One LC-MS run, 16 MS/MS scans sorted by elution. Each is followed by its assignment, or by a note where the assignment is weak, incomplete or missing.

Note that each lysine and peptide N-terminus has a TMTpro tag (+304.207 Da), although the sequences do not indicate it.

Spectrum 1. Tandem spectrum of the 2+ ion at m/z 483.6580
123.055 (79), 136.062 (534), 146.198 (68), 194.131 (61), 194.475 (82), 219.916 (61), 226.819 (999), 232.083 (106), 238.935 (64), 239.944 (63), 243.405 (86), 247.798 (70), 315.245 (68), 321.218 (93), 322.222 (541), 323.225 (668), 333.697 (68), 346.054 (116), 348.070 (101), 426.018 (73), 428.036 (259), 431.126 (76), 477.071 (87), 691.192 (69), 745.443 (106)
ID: no confident match

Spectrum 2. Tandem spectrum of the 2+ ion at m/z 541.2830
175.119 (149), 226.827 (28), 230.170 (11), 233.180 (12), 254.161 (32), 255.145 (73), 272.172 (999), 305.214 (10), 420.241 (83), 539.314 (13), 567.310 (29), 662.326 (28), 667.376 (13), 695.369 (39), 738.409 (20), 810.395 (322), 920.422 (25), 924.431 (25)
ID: unknown

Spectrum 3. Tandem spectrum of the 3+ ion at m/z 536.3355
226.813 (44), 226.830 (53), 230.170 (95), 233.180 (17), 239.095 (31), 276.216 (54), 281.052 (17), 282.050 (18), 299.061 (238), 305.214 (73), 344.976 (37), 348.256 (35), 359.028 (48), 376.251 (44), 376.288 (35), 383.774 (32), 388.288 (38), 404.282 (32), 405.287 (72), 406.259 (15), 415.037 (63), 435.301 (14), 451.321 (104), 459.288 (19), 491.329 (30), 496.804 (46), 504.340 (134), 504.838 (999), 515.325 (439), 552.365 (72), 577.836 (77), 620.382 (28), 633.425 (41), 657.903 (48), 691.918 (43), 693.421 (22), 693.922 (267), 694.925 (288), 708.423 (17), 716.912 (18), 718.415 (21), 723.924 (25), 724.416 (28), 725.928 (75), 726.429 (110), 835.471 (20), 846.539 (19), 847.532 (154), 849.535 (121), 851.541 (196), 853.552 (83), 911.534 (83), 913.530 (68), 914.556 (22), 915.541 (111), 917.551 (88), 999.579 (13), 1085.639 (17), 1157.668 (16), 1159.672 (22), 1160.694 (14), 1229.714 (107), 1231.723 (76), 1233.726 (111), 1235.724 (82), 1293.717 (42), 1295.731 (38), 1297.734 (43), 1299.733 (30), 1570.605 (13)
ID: no confident match

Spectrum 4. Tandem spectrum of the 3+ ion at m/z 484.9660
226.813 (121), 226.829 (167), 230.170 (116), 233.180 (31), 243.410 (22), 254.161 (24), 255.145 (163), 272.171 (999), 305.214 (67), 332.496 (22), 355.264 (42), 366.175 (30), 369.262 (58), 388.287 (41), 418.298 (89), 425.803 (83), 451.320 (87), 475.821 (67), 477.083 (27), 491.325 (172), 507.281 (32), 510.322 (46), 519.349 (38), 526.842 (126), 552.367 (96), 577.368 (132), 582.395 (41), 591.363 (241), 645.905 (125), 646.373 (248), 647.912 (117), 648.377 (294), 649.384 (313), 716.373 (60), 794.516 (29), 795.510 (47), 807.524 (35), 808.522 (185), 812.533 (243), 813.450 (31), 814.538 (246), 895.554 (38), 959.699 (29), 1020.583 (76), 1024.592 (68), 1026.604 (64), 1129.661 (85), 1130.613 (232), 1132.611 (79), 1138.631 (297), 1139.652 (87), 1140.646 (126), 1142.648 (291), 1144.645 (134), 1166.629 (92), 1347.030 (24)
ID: KIMAEPR
Confidence: moderate
Could also be: none in contention
Identified fragments:
* 272.171 = y2
* 716.373 = y6
* 369.262 = b1^2
* 425.803 = b2^2
* 491.325 = b3^2
* 526.842 = b4^2
* 591.363 = b5^2
* 254.161 = y2-H2O
* 255.145 = y2-NH3
* 305.214 = cleaved tag

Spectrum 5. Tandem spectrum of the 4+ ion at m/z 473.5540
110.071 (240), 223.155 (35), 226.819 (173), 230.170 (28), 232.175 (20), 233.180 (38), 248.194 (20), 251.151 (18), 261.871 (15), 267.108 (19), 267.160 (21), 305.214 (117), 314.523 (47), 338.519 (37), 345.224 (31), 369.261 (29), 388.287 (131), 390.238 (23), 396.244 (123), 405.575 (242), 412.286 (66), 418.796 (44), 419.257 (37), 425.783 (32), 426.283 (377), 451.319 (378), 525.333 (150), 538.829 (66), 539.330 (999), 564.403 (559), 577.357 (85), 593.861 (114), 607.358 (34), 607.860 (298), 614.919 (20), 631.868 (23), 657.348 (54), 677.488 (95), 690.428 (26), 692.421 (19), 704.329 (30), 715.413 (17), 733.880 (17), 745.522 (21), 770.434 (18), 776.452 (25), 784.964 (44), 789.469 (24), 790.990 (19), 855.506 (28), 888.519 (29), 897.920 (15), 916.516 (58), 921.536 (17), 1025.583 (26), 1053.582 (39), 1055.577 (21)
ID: NKPEHILK
Confidence: strong
Could also be: none in contention
PTMs: only the fixed ones | Backbone bonds with an ion: 6 of 7
Identified fragments:
* 451.319 = y1
* 564.403 = y2
* 677.488 = y3
* 419.257 = b1
* 426.283 = b2^2
* 539.330 = b4^2
* 607.860 = b5^2
* 405.575 = b5^3
* 223.155 = int(HI-CO)
* 251.151 = int(HI)
* 267.108 = int(EH)
* 110.071 = H immonium
* 305.214 = cleaved tag

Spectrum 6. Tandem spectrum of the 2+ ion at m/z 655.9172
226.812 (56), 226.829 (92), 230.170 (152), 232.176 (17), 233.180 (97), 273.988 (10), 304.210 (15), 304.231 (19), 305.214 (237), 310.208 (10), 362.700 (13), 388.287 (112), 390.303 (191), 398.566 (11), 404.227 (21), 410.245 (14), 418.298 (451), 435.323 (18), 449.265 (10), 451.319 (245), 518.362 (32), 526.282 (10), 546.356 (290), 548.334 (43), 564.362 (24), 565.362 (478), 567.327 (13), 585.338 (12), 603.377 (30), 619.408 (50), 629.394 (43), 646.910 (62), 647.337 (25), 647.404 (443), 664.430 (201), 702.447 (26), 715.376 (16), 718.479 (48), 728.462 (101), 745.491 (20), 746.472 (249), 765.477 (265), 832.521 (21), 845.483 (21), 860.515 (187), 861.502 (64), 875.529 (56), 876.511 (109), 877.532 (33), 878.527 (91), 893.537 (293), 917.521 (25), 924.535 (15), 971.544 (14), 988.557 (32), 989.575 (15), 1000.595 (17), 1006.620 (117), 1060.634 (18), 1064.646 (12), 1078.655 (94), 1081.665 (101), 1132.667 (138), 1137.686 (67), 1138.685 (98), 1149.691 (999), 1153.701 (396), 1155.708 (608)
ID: not identified

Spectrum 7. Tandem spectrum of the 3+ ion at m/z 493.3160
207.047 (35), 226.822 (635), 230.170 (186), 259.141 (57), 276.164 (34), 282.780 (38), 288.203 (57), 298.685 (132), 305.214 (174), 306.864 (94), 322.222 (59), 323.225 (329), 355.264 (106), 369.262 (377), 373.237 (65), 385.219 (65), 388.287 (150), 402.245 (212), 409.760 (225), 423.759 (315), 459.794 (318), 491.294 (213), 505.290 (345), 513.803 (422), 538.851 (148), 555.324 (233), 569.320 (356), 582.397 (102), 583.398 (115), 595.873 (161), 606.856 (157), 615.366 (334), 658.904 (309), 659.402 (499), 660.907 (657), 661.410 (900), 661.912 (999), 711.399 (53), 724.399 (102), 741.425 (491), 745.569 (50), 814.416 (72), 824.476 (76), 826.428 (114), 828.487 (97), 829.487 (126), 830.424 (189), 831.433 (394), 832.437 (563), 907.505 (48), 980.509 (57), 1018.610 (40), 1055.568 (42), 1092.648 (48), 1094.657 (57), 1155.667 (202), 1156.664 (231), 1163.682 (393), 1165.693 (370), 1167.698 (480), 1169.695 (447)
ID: none found

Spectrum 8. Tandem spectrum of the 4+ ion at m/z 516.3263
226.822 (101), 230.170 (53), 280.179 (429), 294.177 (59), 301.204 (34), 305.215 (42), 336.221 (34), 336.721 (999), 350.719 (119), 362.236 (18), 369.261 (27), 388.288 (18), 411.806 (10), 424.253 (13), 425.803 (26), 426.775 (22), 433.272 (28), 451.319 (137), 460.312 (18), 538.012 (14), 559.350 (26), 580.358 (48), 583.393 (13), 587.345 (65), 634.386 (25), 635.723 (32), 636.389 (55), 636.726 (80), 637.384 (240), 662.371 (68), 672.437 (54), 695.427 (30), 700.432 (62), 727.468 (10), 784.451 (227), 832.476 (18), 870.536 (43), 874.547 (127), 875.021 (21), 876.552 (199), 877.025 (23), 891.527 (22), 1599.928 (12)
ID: unassigned

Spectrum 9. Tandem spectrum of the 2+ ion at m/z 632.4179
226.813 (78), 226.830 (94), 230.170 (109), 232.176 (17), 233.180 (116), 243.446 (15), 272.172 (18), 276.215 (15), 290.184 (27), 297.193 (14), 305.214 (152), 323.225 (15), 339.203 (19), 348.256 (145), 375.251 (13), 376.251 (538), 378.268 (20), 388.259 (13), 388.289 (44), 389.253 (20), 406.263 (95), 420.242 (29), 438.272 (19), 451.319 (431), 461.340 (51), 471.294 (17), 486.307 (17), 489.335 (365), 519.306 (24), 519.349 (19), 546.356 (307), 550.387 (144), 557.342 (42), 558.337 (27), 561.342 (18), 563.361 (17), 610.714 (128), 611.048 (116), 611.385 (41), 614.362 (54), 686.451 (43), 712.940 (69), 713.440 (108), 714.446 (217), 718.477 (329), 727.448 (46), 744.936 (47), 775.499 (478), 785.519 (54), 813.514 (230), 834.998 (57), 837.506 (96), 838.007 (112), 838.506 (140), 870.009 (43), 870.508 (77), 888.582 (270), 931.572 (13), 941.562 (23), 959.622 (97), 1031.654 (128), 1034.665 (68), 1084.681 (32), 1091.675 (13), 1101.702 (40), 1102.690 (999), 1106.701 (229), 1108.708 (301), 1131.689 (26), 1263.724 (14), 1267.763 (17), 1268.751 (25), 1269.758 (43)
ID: ALGPAVK
Confidence: weak
Could also be: none in contention
Identified fragments:
* 451.319 = y1
* 550.387 = y2
* 718.477 = y4
* 775.499 = y5
* 888.582 = y6
* 376.251 = b1
* 489.335 = b2
* 546.356 = b3
* 714.446 = b5
* 813.514 = b6
* 348.256 = a1
* 461.340 = a2
* 686.451 = a5
* 785.519 = a6
* 339.203 = int(LGPA)
* 305.214 = cleaved tag

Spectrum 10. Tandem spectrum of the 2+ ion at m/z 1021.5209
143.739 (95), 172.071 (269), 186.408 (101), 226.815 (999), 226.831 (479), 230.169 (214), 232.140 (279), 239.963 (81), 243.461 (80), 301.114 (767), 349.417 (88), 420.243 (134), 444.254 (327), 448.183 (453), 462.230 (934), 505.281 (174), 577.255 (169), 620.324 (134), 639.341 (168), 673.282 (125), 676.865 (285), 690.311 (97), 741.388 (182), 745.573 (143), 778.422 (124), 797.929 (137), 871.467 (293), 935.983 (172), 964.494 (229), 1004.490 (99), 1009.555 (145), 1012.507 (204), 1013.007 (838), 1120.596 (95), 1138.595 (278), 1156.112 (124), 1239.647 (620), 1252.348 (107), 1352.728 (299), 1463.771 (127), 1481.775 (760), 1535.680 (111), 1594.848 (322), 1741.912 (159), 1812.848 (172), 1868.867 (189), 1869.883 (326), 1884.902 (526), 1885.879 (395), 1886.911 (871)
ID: none found

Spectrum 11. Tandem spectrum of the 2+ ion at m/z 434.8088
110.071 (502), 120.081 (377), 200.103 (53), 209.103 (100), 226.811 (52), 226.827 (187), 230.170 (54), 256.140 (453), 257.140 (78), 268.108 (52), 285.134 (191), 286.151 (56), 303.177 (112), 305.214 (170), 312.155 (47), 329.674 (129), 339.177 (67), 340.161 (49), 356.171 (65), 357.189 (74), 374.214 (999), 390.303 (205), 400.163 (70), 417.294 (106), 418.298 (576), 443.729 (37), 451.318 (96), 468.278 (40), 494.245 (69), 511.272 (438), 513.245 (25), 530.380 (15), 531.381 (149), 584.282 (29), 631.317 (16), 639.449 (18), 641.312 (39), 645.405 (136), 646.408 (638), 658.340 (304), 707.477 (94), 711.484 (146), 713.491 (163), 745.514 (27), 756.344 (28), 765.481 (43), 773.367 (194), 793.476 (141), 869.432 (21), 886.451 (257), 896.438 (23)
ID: unidentified
Seems to contain ions of: LLDFHAQR/3 at m/z 435.25, with y2 303.177, y3 374.214, y4 511.272, b2 531.381, b3 646.408, y5 658.340, y6 773.367, b4 793.476, y7 886.451

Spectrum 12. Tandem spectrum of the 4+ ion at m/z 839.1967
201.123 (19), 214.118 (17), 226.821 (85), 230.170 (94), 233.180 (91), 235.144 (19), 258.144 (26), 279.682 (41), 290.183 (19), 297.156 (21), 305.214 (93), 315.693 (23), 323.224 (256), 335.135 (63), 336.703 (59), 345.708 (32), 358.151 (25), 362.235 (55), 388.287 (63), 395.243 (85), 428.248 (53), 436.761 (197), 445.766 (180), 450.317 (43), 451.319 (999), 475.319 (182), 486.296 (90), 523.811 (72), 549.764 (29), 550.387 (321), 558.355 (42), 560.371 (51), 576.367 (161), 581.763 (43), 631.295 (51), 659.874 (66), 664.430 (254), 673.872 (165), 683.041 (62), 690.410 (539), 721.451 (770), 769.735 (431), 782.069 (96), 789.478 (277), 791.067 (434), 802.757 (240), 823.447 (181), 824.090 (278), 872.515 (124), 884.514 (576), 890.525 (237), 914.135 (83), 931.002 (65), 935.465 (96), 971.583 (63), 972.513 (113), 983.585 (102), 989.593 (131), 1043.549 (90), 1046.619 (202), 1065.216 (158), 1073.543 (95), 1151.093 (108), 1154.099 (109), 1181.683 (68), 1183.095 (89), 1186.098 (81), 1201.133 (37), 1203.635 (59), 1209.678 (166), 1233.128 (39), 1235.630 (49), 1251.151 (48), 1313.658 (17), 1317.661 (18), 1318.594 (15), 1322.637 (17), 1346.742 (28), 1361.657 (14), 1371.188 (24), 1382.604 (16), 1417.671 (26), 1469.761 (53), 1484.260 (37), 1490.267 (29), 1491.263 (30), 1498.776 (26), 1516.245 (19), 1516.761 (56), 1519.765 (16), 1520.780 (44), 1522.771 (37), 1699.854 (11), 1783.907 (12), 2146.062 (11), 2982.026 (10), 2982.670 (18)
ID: unknown

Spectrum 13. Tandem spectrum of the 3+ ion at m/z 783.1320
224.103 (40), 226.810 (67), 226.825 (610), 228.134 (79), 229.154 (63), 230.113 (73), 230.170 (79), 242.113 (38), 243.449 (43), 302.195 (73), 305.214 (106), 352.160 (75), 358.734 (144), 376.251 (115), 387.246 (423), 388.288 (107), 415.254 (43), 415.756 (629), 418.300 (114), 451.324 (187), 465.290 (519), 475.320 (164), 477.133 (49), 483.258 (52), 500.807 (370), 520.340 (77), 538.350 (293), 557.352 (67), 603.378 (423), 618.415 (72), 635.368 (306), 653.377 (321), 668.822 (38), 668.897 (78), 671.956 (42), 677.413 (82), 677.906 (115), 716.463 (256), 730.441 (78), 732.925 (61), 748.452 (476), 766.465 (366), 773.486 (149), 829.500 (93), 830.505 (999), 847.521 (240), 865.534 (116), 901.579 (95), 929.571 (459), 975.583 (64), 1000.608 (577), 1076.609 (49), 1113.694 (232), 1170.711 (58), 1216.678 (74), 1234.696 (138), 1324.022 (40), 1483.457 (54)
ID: not identified

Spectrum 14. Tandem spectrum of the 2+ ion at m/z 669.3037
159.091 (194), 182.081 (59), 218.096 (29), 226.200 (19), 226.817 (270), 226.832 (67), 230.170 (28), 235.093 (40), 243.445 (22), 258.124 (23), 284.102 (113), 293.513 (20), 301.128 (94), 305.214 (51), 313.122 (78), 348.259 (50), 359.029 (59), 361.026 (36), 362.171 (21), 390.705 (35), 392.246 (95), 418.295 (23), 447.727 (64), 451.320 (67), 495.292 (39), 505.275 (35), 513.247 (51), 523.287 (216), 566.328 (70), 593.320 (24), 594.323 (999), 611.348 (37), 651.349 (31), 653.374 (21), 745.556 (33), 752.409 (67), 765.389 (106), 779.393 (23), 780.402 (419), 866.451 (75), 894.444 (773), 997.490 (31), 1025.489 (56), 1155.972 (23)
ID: none found

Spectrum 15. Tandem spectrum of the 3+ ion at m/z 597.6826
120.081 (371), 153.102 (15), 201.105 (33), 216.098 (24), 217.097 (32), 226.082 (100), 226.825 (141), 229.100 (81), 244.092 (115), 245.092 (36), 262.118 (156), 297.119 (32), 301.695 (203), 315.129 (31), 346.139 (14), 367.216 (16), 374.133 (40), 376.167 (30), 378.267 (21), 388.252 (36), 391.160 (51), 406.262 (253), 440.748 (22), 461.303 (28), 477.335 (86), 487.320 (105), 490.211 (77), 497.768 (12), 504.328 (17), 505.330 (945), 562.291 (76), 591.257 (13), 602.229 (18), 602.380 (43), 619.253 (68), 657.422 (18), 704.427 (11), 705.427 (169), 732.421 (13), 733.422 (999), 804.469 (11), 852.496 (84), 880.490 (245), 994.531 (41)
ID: unassigned

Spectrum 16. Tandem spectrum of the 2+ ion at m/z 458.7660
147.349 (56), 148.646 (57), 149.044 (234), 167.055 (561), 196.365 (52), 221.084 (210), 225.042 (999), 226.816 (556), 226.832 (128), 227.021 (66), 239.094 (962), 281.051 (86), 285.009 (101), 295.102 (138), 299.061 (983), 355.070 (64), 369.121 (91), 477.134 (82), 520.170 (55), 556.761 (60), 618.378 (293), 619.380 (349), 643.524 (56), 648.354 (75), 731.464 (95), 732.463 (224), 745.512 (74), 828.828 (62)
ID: unknown

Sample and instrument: The material is from Bdellovibrio bacteriovorus HD100. Recorded for this sample: strain: HD100 and K-12 MG1655; material: cell pellet; genotype: wild type; medium: Ca/HEPES buffer. Enzyme: trypsin. Instrument | Orbitrap Fusion Lumos.